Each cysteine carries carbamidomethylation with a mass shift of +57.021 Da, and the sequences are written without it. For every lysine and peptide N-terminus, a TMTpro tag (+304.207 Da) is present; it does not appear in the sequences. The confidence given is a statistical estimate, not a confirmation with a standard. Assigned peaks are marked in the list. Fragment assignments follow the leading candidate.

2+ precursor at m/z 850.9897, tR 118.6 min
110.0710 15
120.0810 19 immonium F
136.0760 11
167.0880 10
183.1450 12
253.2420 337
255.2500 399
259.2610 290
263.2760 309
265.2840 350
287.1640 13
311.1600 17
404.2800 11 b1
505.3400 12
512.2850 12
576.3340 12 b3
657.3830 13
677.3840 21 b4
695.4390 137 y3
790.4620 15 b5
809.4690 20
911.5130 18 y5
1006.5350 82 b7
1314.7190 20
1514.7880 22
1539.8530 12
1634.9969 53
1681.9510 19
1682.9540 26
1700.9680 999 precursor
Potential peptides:
#1 VGDTITDPFK (80%)

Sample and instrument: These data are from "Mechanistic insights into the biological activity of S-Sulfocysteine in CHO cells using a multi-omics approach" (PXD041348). The sample under study is from Cricetulus griseus. Sample conditions: run type: fraction series; strain: CHO-K1 GS; material: cells; extract: tryptic peptides, high pH reversed-phase fraction; fraction: fraction 3. enzyme=trypsin. Instrument = timsTOF Pro.